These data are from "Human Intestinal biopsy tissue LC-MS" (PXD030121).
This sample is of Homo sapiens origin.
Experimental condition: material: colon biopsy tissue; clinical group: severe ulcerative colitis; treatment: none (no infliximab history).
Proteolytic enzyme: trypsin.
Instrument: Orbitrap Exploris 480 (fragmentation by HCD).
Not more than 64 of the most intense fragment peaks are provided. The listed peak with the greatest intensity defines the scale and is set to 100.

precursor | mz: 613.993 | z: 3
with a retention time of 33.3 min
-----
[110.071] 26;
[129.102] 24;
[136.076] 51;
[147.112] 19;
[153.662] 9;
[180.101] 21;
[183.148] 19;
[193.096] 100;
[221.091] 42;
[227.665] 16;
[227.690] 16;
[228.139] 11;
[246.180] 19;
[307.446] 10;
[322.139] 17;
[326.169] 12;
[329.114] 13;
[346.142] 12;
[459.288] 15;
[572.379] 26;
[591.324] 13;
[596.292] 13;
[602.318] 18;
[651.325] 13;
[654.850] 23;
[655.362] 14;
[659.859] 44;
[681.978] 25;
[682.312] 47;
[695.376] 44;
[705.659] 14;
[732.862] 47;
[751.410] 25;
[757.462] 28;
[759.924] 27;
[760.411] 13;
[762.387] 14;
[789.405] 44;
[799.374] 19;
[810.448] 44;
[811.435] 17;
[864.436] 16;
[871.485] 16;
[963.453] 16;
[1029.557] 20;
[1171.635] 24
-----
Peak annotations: y1 +K (147.11) | y2 +V (246.18) | y4 +NV (459.29) | y5 +I (572.38) | y7 +GQ (757.46) | y8 +N (871.49) | y10 +AS (1029.56) | y12 +AA (1171.64) | y13++ +H (654.85) | y15++ +PL (759.92) | y16++ +T (810.45) | b2 +GY (221.09) | b3 +T (322.14) | y1-H2O (129.10) | y15-NH3++ (751.41) | b6-H2O (651.33) | b6-H2O++ (326.17) | b9-H2O (864.44) | a2 (193.10) | Imm-H (110.07) | Imm-Y (136.08)
Ranking:
1. GYTPLHAAASNGQINVVK [0.99]
Formula: C81H130N24O25
Calculated monoisotopic mass: 1838.9639 Da
Protein's organism: Homo sapiens
Neutral mass: 1838.957 Da